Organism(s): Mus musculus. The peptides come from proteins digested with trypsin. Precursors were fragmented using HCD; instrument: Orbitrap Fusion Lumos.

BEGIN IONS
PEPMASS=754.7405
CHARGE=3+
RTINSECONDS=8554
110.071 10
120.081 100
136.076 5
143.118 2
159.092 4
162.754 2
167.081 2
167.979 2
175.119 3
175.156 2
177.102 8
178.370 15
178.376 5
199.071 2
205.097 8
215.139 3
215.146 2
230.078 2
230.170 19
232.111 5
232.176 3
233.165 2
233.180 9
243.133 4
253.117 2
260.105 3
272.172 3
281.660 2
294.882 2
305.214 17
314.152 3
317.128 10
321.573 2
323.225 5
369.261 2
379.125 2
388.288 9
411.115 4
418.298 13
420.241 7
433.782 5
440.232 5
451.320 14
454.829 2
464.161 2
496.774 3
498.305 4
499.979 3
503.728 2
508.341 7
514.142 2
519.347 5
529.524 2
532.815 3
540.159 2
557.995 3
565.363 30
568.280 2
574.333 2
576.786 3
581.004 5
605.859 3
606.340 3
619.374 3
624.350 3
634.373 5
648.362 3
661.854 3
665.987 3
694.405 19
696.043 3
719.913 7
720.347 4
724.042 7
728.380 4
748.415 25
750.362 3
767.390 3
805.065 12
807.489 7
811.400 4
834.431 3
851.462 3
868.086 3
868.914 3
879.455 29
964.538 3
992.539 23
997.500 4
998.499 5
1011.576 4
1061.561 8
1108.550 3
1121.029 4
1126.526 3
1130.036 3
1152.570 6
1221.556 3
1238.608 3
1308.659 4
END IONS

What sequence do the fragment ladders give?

The 3+ precursor at m/z 754.7405 corresponds to a neutral mass of 2261.200 Da.

Start at 19.018 (water plus a proton) and follow the y series from the C-terminus:
y1 451.320: +432.302 = K(+304.21)
y2 508.341: +57.021 = G
y3 565.363: +57.022 = G
y4 694.405: +129.042 = E
y5 807.489: +113.084 = L/I
y7 1011.576: +204.087 = possibly F + G (order not shown)
What remains between the final y ion and the whole peptide (MH+)? 1250.63 = an unassigned stretch

Here is the b series, read from the N-terminus and starting from a proton (1.007):
b1 418.298: +417.291 = L/I with the terminal +304.21
b2 519.347: +101.049 = T
b3 634.373: +115.026 = perhaps D
b4 748.415: +114.042 = N
b5 879.455: +131.040 = M
b6 992.539: +113.084 = L/I
b7 1152.570: +160.031 = C(+57.02)
b 1308.659: +156.089 = possibly R, or G + V (order not shown)

Across the two ladders, b 1152.570 to the complement of y 1011.576: 99.07 = V
Across the two ladders, b 1308.659 to the complement of y 1011.576: 57.02 = G
Across the two ladders, b 1308.659 to the complement of y 807.489: 147.07 = F

Combined: [TMTpro]-LT(115.026 Da)NMLC[Carbamidomethyl]VGFLEGGK[TMTpro]. These steps give only the mass of each gap. L is written for L/I.

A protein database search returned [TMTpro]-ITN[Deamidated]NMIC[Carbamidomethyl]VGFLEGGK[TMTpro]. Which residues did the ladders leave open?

N[Deamidated] weighs 115.027, for the gap of 115.026.
Total: 2261.205 Da calculated, 2261.200 Da from the precursor.

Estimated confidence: high, 95%
Marked peaks: 451.320 -> y1, 508.341 -> y2, 565.363 -> y3, 694.405 -> y4, 807.489 -> y5, 1011.576 -> y7, 418.298 -> b1, 519.347 -> b2, 634.373 -> b3, 748.415 -> b4, 879.455 -> b5, 992.539 -> b6, 1152.570 -> b7, 1308.659 -> b9, 851.462 -> a5, 964.538 -> a6, 177.102 -> int(GF-CO), 205.097 -> int(GF), 215.139 -> int(LE-CO), 230.078 -> int(N[Deamidated]N), 232.111 -> int(C[Carbamidomethyl]V-CO), 243.133 -> int(LE), 260.105 -> int(C[Carbamidomethyl]V), 317.128 -> int(C[Carbamidomethyl]VG), 120.081 -> F immonium, 305.214 -> cleaved tag